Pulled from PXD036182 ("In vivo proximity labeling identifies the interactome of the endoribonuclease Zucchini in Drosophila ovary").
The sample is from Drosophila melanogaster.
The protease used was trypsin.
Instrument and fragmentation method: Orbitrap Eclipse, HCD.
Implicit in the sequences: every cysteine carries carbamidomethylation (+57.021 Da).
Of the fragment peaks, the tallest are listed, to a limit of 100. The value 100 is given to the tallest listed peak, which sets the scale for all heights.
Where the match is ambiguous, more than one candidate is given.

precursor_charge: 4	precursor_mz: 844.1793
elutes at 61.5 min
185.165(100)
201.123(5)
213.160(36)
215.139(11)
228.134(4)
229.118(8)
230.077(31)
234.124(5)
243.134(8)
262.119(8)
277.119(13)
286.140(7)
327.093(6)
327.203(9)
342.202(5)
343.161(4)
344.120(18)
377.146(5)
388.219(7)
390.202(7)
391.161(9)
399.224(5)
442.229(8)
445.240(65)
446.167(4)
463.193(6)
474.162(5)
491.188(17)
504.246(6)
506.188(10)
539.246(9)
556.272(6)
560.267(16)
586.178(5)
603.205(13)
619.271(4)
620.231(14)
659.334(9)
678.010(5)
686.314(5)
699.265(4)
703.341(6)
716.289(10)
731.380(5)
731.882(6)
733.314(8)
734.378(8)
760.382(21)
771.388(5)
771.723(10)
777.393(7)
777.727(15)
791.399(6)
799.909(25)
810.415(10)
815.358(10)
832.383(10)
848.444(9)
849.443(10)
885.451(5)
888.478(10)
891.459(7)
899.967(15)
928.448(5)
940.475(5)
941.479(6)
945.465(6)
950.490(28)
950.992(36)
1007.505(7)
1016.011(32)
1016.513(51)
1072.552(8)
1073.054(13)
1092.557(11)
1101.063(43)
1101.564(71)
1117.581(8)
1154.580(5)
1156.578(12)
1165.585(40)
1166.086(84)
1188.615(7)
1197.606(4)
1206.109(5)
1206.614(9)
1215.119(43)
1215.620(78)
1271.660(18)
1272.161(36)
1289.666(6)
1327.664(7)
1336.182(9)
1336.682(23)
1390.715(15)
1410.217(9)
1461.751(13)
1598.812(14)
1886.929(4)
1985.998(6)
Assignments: 185.165 = a2 | 1166.086 = y23++ M+1 | 1215.620 = y24++ M+1 | 1101.564 = y22++ M+1 | 445.240 = y5 | 1016.513 = y20++ M+1 | 1215.119 = y24++ | 1101.063 = y22++ | 1165.585 = y23++ | 950.992 = y19++ M+1 | 213.160 = b2 | 1272.161 = y25++ M+1 | 1016.011 = y20++ | 230.077 = internal ND | 950.490 = y19++ | 799.909 = y16++ | 1336.682 = y26++ M+1 | 760.382 = y8 | 344.120 = internal NDN | 1271.660 = y25++ | 491.188 = internal NDNF | 560.267 = y6 | 777.727 = y23+++ M+1 | 1390.715 = y14 | 899.967 = y18++ | 1598.812 = y16 | 1073.054 = y21++ M+1 | 277.119 = internal FE | 1461.751 = y15 | 1156.578 = y23-H2O++ | 1092.557 = y22-NH3++ | 215.139 = internal EI-CO | 832.383 = b7 | 810.415 = y24+++ | 815.358 = b7-NH3 | 849.443 = y17++ | 506.188 = internal DNFE | 888.478 = y9 | 659.334 = y7 | 391.161 = internal NFE | 1336.182 = y26++ | 327.203 = b3 | 1206.614 = y24-NH3++ | 539.246 = b5-NH3 | 734.378 = y22+++ | 262.119 = internal NF | 243.134 = internal EI | 442.229 = b4 | 229.118 = internal VE | 1117.581 = y11 | 1072.552 = y21++ | 1188.615 = y12 | 777.393 = y23+++ | 390.202 = internal FEI | 286.140 = internal VEG | 1327.664 = y26-NH3++ | 388.219 = y4 | 891.459 = y18-NH3++ | 1007.505 = y20-NH3++ | 945.465 = b8 | 941.479 = y19-H2O++ | 1289.666 = y13 | 791.399 = y16-NH3++ | 556.272 = b5 | 703.341 = b6 | 504.246 = internal NFEI | 731.882 = y15++ M+1 | 731.380 = y15++ | 928.448 = b8-NH3 | 399.224 = internal IVEG | 686.314 = b6-NH3 | 234.124 = internal NF-CO | 201.123 = internal TV | 377.146 = internal DNF | 1206.109 = y24-H2O++ | 342.202 = internal EIV | 343.161 = internal IND | 228.134 = internal IN
Likeliest peptide: VINDNFEIVEGLMTTVHATTATQKTVDGPSGK 99%
Modified residues: none; Elemental formula: C145H237N39O51S; Mass error: +0.3 ppm; Share of listed intensity explained: 90%; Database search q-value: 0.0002; Observed mass: 3372.688 Da